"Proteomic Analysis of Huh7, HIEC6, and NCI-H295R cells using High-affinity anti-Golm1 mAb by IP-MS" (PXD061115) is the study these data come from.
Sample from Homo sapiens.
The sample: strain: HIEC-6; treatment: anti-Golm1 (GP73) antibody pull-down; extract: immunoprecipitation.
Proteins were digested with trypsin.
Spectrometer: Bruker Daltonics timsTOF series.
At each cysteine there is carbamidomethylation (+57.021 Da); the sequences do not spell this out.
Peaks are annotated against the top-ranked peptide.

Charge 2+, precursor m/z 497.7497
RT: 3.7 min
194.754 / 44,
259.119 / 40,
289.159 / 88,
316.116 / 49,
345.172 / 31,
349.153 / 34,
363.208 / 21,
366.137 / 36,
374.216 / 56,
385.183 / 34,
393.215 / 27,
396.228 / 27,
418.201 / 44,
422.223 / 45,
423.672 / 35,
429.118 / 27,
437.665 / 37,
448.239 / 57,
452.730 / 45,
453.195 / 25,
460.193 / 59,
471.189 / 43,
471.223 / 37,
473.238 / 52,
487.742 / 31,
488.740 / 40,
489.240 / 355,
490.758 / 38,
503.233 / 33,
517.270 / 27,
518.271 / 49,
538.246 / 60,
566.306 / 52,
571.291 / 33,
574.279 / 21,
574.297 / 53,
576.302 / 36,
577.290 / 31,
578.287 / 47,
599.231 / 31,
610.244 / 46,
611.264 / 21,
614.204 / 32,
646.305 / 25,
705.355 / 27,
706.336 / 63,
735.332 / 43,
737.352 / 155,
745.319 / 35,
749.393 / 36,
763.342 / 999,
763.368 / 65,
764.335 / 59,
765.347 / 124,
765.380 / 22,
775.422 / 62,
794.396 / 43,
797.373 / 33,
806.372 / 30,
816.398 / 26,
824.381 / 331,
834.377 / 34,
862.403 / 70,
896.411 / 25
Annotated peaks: y2 = 289.159 | a3 = 393.215 | y3 = 418.201 | prec-H2O(2+) = 488.740 | prec-NH3(2+) = 489.240 | y4 = 517.270 | y5 = 574.297 | b5 = 577.290 | b6 = 706.336 | y6 = 737.352 | y7-H2O = 806.372 | y7 = 824.381
Candidates:
- K[+42.0106]SYGVENR 0.45
- [+42.0106]-KSYGVENR 0.45
These differ only in where the modification sits.
Source protein: Retinoic acid-induced protein 3 (GPRC5A, Q8NFJ5); Location: 291-298; Species: Homo sapiens; Precursor neutral mass: 993.485 Da